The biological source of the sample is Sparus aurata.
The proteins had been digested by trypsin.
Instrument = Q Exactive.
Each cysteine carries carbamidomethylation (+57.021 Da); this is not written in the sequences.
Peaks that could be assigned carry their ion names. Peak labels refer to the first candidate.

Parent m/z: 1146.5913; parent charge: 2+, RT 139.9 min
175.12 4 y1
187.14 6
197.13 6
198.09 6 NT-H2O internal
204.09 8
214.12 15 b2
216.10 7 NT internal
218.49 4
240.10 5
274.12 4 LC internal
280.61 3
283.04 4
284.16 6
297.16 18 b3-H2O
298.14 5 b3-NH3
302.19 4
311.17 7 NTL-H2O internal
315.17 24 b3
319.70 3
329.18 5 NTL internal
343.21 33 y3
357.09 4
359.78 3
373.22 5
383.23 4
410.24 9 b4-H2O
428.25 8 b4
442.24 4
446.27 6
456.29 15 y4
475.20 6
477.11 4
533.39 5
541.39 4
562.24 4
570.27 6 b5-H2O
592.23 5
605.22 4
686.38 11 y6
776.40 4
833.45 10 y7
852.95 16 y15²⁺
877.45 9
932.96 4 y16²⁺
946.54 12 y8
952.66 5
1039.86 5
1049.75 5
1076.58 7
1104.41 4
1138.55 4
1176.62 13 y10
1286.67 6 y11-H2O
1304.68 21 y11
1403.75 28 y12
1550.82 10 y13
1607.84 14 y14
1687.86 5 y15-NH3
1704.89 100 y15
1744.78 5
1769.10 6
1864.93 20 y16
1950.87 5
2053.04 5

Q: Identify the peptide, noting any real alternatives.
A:
  VNTLCPGFVQTELFTEIPAR (high, 99%)